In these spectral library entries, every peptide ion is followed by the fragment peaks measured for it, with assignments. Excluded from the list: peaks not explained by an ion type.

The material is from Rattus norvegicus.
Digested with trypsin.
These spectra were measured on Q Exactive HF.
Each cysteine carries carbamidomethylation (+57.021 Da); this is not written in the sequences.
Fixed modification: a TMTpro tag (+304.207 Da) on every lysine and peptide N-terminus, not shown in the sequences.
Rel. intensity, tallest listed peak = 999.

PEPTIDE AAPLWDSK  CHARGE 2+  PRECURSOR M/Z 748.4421
159.092 : 25 [Imm-W], 169.097 : 22 [int. AP]
183.149 : 31 [int. PL-CO], 211.144 : 27 [int. PL]
305.214 : 145 [cleaved tag], 348.257 : 111 [a1]
376.252 : 492 [b1], 419.294 : 74 [a2]
447.289 : 530 [b2], 451.320 : 176 [y1]
512.250 : 51 [int. PLWD], 538.352 : 390 [y2]
544.342 : 36 [b3], 629.431 : 75 [a4]
653.379 : 214 [y3], 657.426 : 193 [b4]
815.510 : 72 [a5], 839.458 : 274 [y4]
843.505 : 91 [b5], 952.543 : 57 [y5]
958.532 : 265 [b6], 1031.591 : 26 [y6-H2O]
1045.564 : 52 [b7], 1049.595 : 616 [y6]
1120.633 : 214 [y7], 1495.877 : 999 [parent]
Reliability: high

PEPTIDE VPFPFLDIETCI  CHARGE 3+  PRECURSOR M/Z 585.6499
120.081 : 28 [Imm-F], 201.123 : 77 [int. LD-CO]
217.134 : 111 [int. PF-CO], 229.118 : 48 [int. LD]
234.091 : 18 [int. TC-CO], 243.134 : 30 [int. IE]
245.129 : 115 [int. PF], 262.086 : 58 [int. TC]
274.122 : 51 [y2-H2O], 292.133 : 157 [y2]
305.215 : 38 [cleaved tag], 342.202 : 12 [int. LDI]
358.161 : 23 [int. DIE], 358.213 : 50 [int. PFL]
376.187 : 38 [int. FLD], 376.288 : 105 [a1]
393.180 : 24 [y3], 404.283 : 923 [b1]
459.208 : 19 [int. DIET], 473.240 : 386 [int. PFLD]
501.336 : 115 [b2], 620.409 : 131 [a3]
648.404 : 999 [b3], 715.367 : 33 [int. PFLDIE]
717.361 : 60 [int. PFPFLD], 745.457 : 116 [b4]
864.529 : 22 [a5], 892.525 : 192 [b5]
1005.607 : 21 [b6], 1120.638 : 149 [b7]
Reliability: high

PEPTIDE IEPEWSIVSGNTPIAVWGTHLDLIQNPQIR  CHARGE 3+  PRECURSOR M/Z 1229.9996
110.071 : 89 [Imm-H], 159.092 : 137 [Imm-W]
175.119 : 134 [y1], 183.149 : 94 [int. PI-CO]
211.144 : 69 [int. PI], 282.182 : 170 [int. PIA]
305.214 : 57 [cleaved tag], 360.152 : 79 [int. SGNT]
381.250 : 71 [int. PIAV], 390.304 : 76 [a1]
418.299 : 268 [b1], 496.288 : 55 [y4-NH3]
513.315 : 331 [y4], 547.341 : 568 [b2]
627.358 : 190 [y5], 755.416 : 330 [y6]
773.437 : 374 [b4], 868.500 : 229 [y7]
931.008 : 97 [y16 2+], 959.516 : 318 [b5]
981.585 : 517 [y8], 1028.538 : 409 [b6-H2O]
1046.548 : 555 [b6], 1096.612 : 523 [y9]
1131.637 : 52 [a7], 1141.622 : 378 [b7-H2O]
1159.632 : 513 [b7], 1209.696 : 463 [y10]
1258.702 : 640 [b8], 1327.722 : 68 [b9-H2O]
1346.754 : 502 [y11], 1402.756 : 86 [b10]
1447.804 : 201 [y12], 1487.799 : 64 [y13-NH3]
1504.825 : 764 [y13], 1516.798 : 170 [b11]
1599.833 : 183 [b12-H2O], 1617.846 : 539 [b12]
1673.880 : 95 [y14-NH3], 1690.903 : 999 [y14]
1789.971 : 342 [y15], 1861.009 : 211 [y16]
1881.000 : 70 [b15-H2O], 2071.146 : 592 [y18]
2172.192 : 65 [y19], 2343.258 : 57 [y21]
3123.625 : 51 [y28-H2O]
Reliability: high

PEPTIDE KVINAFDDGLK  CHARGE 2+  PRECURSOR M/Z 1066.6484
305.214 : 208 [cleaved tag], 451.320 : 662 [y1]
564.404 : 108 [y2], 621.426 : 999 [y3]
709.523 : 110 [a1], 736.453 : 174 [y4]
737.517 : 844 [b1], 808.590 : 133 [a2]
836.585 : 718 [b2], 921.674 : 164 [a3]
949.669 : 950 [b3], 1165.614 : 49 [y8-H2O]
1166.605 : 87 [y8-NH3], 1183.628 : 846 [y8]
1278.696 : 48 [y9-H2O], 1296.713 : 259 [y9]
1395.780 : 226 [y10], 1396.853 : 111 [b7]
1511.872 : 778 [b8], 1568.894 : 171 [b9]
1653.983 : 108 [a10], 1681.976 : 190 [b10]
Reliability: high

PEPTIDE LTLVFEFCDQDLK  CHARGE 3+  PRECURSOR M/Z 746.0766
120.081 : 729 [Imm-F], 244.093 : 36 [int. DQ]
249.123 : 41 [int. FE-CO], 276.065 : 71 [int. CD]
277.118 : 136 [int. FE], 305.215 : 56 [cleaved tag]
308.107 : 62 [int. FC], 359.120 : 32 [int. DQD]
390.304 : 26 [a1], 404.124 : 40 [int. CDQ]
418.299 : 128 [b1], 423.134 : 41 [int. FCD]
451.320 : 617 [y1], 501.336 : 33 [b2-H2O]
519.150 : 53 [int. CDQD], 519.346 : 182 [b2]
564.404 : 358 [y2], 604.436 : 50 [a3]
614.420 : 86 [b3-H2O], 632.430 : 553 [b3]
661.419 : 17 [y3-H2O], 679.431 : 278 [y3]
703.504 : 67 [a4], 731.499 : 999 [b4]
789.478 : 37 [y4-H2O], 790.463 : 119 [y4-NH3]
807.489 : 74 [y4], 850.572 : 39 [a5]
878.567 : 334 [b5], 905.491 : 24 [y5-NH3]
922.516 : 151 [y5], 979.616 : 46 [a6]
1007.610 : 482 [b6], 1065.525 : 19 [y6-NH3]
1082.548 : 84 [y6], 1126.684 : 29 [a7]
1154.679 : 92 [b7], 1229.616 : 33 [y7]
Reliability: high